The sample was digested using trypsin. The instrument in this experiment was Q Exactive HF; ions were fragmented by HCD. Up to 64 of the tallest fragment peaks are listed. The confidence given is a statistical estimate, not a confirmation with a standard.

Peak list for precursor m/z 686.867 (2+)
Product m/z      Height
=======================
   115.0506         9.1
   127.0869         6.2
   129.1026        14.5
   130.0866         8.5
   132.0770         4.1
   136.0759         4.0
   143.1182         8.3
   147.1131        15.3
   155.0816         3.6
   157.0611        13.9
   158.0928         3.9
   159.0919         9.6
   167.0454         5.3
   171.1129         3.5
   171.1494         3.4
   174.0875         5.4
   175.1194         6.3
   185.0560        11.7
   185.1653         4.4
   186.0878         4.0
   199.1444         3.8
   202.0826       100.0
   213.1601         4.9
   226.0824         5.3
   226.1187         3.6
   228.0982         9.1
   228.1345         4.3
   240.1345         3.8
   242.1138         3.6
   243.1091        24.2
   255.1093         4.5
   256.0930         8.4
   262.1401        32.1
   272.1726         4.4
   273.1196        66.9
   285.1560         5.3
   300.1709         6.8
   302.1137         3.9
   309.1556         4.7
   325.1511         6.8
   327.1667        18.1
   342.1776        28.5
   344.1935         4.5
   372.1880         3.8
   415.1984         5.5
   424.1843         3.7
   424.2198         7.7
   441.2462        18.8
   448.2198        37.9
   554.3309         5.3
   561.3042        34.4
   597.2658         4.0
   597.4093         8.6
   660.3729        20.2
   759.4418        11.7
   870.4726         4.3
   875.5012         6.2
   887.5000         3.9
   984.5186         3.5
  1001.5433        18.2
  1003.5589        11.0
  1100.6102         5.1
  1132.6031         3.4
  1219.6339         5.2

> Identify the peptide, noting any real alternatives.
SNAVNQVVLWDK, almost certain, 99%

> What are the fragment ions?
147.1131 y1, 262.1401 y2, 448.2198 y3, 561.3042 y4, 660.3729 y5, 759.4418 y6, 887.5000 y7, 1001.5433 y8, 1100.6102 y9, 202.0826 b2, 273.1196 b3, 372.1880 b4, 129.1026 y1-18, 130.0866 y1-17, 870.4726 y7-17, 984.5186 y8-17, 185.0560 b2-17, 255.1093 b3-18, 256.0930 b3-17, 597.2658 b6-17, 174.0875 a2, 344.1935 a4, 143.1182 int AV-28, 158.0928 int NA-28, 171.1129 int AV, 171.1494 int VV-28, 185.1653 int VL-28, 186.0878 int NA, 199.1444 int VV, 213.1601 int VL, 228.1345 int QV, 243.1091 int NQ, 285.1560 int NAV, 300.1709 int LW, 302.1137 int WD, 342.1776 int VNQ, 415.1984 int LWD, 441.2462 int VNQV, 159.0919 immonium W

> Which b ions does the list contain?
b2, b3 and b4.

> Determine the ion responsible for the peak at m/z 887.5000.
m/z 887.5000: y7, the last 7 residues (QVVLWDK), charge 1+.

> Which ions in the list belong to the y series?
y1, y2, y3, y4, y5, y6, y7, y8 and y9.